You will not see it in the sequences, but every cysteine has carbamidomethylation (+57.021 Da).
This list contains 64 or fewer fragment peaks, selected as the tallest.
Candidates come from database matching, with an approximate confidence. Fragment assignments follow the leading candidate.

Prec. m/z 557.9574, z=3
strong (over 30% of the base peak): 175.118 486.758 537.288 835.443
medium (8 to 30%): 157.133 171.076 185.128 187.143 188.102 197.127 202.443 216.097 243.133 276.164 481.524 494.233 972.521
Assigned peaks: {"y_1": 175.12, "y_4": 537.29, "y_7": 835.44, "y_8++": 486.76, "b_2": 216.10, "a_2": 188.10, "internal LE": 243.13}
ID: NTLEELHGLQPQHR (high)
Chemical formula: C71H114N24O23
Calculated mass: 1670.8489 Da
Error: +0.9 ppm
Species: Pseudomonas aeruginosa
Measured neutral mass: 1670.850 Da
Stretches of unproven order: N1-T2, L3-L6, G8-Q10, P11-H13

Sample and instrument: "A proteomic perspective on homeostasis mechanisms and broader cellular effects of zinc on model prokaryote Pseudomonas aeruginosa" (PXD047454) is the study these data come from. The sample was taken from Pseudomonas aeruginosa PAO1. Proteomic study of how zinc availability affects Pseudomonas aeruginosa, comparing cultures grown in M9 minimal medium with or without 14.2 µM added Zn2+. Strain MPAO1 and a cntM knockout unable to make the zinc-complexing metabolite pseudopaline were used, with biological triplicates analysed by both DDA and DIA. Sample conditions: material: cells; medium: M9 minimal medium; time: 16 h (mid-log phase). For digestion, trypsin was used. Source instrument: Q Exactive.